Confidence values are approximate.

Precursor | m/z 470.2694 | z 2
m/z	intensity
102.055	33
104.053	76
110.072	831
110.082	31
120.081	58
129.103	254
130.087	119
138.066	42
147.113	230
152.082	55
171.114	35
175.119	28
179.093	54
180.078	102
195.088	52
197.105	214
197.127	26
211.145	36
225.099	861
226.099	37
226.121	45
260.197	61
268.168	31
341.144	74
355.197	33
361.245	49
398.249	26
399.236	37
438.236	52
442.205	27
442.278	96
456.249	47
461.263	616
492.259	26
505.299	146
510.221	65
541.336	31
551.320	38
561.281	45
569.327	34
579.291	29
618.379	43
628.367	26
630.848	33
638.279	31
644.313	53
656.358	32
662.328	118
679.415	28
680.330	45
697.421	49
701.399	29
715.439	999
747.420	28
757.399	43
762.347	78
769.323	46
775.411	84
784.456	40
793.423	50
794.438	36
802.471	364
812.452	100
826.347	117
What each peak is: immonium H 110.072 | y(1)-H2O+ 129.103 | y(1)-NH3+ 130.087 | y(1)+ 147.113 | int IG 171.114 | a(2)+ 197.105 | int PI 211.145 | b(2)+ 225.099 | y(2)+ 260.197 | int PIG 268.168 | int SPIG 355.197 | y(3)+ 361.245 | int PIGST 456.249 | precursor-H2O++ 461.263 | b(5)+ 492.259 | y(5)+ 505.299 | b(6)-H2O+ 561.281 | b(6)+ 579.291 | y(6)+ 618.379 | b(7)-H2O+ 662.328 | y(7)-H2O+ 697.421 | y(7)+ 715.439 | b(8)-H2O+ 775.411 | y(8)-H2O+ 784.456 | b(8)+ 793.423 | y(8)+ 802.471
Suggested sequence: HSPIGSTLK - 99%
PTMs: none
Molecular formula: C41H70N12O13
Precursor mass error: +6.1 ppm
Matched intensity: 75%
Bonds covered: 8 of 8
From protein: PAPS reductase/FAD synthetase protein (DEACI_0021, A0A8S0Y4L5)
Observed mass: 938.524 Da

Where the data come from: Derived from Acididesulfobacillus acetoxydans. Peptides were generated by digestion with trypsin. Fragmentation was carried out by HCD, with Orbitrap Exploris 480 as the instrument.